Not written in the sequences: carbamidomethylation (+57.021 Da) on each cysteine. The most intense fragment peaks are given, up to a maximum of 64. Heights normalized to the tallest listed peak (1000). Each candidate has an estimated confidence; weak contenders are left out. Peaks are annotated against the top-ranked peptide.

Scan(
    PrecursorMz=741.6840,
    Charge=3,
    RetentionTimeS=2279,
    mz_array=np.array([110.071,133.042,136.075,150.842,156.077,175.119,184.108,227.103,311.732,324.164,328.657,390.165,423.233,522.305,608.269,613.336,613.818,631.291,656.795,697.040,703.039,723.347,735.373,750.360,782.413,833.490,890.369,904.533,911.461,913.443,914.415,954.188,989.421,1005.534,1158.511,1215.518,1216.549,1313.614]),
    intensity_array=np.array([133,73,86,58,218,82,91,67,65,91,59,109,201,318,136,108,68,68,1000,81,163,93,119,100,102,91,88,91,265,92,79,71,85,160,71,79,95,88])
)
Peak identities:
imm H: 110.071
imm C(cam): 133.042
imm Y: 136.075
y1: 156.077
int(EP): 227.103
b3: 324.164
int(PYE): 390.165
b4: 423.233
b5: 522.305
y11++: 608.269
y5: 631.291
y12++: 656.795
b7: 782.413
y8: 890.369
b8: 911.461
y9: 989.421
y11: 1215.518
Proposed peptide: HSVVVPYEPPEVGSDCTTIH
Conf.: 99%
Calculated mass: 2222.0314 Da | Precursor error: -0.5 ppm | Matched intensity: 62% | Backbone bonds with an ion: 10 of 19 | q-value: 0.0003 | Source protein: Cellular tumor antigen p53 (TP53, P04637) | Taxon: Homo sapiens | Precursor neutral mass: 2222.030 Da | Cleavage: one end was not made by the enzyme | Order not fixed by the main ion series: H1-V3, P6-Y7, P10-E11, G13-D15, C16-I19

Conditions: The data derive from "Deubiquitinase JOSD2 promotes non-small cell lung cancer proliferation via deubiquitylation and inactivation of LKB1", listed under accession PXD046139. Derived from Homo sapiens. The protein sample was treated with trypsin for digestion. Measured on Q Exactive Plus (HCD).